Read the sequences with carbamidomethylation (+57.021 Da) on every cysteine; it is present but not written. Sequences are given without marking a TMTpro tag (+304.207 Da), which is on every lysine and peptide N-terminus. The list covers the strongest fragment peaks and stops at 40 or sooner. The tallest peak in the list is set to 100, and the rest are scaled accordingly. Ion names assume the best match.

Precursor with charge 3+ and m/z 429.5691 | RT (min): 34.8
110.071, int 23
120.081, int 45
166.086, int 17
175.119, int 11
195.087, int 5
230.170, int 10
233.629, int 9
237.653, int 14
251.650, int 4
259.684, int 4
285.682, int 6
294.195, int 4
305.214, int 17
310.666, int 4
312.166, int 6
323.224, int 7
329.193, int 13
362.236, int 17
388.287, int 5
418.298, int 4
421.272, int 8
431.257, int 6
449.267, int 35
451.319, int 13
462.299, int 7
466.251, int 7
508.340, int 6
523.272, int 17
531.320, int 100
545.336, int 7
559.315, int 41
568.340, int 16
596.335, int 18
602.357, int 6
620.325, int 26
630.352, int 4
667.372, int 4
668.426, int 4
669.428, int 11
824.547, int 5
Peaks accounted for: 110.07 immonium H, 120.08 immonium F, 175.12 y1+, 195.09 int GH, 233.63 y4++, 305.21 cleaved tag, 310.67 y6++, 312.17 y3-NH3+, 329.19 y3+, 362.24 b1+, 421.27 a2+, 431.26 b2-H2O+, 449.27 b2+, 466.25 y4+, 523.27 y5+, 568.34 a3+, 596.34 b3+, 620.33 y6+, 667.37 b4+
Peptide candidates: {"GSFAPGHGPR": 0.99}
Modified residues: only the fixed ones; Elemental formula: C51[13C]7H88N16[15N]2O15; Monoisotopic mass: 1285.6852 Da; Error: +0.2 ppm; Intensity explained: 51%; Cleavages seen: 8 of 9; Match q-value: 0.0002; Protein's organism: Mus musculus; Order not shown by the fragments: G8-P9

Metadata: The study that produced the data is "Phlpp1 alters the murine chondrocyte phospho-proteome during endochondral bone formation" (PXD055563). The analysed material came from Mus musculus. Sample details: material: chondrocytes; extract: total protein (unenriched); fraction: 03. Digestion enzyme: trypsin. These spectra were measured on Orbitrap Fusion Lumos.